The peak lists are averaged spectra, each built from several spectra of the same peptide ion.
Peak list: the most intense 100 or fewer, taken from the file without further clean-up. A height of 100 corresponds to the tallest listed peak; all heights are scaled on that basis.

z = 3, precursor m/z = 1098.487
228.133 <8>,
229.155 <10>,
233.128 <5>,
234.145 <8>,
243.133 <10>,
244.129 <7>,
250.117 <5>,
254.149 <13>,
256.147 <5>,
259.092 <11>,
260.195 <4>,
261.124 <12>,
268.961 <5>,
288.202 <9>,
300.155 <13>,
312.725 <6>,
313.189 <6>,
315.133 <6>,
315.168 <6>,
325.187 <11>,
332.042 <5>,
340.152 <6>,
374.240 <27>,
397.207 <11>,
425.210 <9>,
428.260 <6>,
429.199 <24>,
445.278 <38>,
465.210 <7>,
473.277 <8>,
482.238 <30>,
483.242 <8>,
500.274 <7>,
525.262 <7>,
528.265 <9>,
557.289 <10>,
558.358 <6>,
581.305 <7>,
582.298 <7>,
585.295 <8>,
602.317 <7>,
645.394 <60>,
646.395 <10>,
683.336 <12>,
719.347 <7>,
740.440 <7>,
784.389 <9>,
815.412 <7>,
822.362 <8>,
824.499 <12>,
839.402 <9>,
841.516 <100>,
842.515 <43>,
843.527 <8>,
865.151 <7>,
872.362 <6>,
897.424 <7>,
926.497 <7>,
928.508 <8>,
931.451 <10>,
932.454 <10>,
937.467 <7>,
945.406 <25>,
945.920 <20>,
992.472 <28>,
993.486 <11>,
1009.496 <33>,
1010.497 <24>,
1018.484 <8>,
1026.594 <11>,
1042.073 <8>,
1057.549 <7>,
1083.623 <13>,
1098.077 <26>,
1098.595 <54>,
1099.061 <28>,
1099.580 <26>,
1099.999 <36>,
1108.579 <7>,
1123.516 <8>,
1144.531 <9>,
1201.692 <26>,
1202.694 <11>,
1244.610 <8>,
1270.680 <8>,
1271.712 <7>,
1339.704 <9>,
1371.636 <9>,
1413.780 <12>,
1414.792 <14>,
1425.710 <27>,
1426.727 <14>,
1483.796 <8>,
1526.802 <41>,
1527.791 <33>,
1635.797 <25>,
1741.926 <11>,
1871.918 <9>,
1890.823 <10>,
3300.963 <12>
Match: AVTYDGVDLM(ox)GYTPWGCIDCVSFTTGQYSK
Reliability: favoured, 75%
Competing matches: AVTYDGVDLMGYTPW(ox)GCIDCVSFTTGQYSK - outside chance, 10%
Protein match: 6-phospho-beta-glucosidase BglA (bglA, Q46829)
Species: Escherichia coli
Fragment assignments (first sequence): y2 = 234.145 | b3-18 = 254.149 | y3 = 397.207 | y4 = 525.262 | y6 = 683.336 | y7 = 784.389 | y8 = 931.451 | y8 isotope = 932.454 | y9 = 1018.484

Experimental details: The sample is from Escherichia coli. The data were collected using HCD fragmentation.